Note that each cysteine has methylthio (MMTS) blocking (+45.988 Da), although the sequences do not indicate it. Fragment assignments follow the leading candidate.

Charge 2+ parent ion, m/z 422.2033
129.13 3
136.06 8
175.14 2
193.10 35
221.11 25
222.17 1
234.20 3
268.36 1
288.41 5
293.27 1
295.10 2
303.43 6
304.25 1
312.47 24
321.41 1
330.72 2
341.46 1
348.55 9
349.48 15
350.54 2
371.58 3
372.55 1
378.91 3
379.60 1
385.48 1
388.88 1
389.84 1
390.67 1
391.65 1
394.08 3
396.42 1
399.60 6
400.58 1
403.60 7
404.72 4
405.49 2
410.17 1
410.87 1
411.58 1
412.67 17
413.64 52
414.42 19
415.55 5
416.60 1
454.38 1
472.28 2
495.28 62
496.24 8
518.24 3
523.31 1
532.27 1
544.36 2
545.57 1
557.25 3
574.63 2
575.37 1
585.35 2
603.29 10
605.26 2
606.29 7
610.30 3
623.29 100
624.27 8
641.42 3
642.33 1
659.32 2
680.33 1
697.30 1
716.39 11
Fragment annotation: 234.20 = y2; 495.28 = y4; 623.29 = y5; 312.47 = y5 2+; 221.11 = b2; 496.24 = b4; 610.30 = b5; 129.13 = y1-H2O; 606.29 = y5-NH3; 193.10 = a2; 413.64 = parent-H2O 2+; 136.06 = immonium Y; 624.27 = y5 isotope
Peptide matches:
#1 GYQFNSK - near certain, 99%
Theoretical neutral mass: 842.3923 Da | Bond coverage: 4 of 6 | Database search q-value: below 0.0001 | Observed mass: 842.392 Da

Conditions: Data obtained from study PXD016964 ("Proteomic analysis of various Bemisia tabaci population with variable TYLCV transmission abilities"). Sample: Bemisia tabaci. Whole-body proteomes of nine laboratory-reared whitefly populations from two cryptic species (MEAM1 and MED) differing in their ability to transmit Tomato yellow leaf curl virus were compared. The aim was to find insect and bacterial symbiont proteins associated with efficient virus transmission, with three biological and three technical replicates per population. Experimental condition: material: whole adult insects; medium: cotton seedlings. The protein sample was treated with trypsin for digestion. For these measurements the instrument was LTQ Orbitrap Velos. Expect fragment mass errors of up to 0.5 m/z.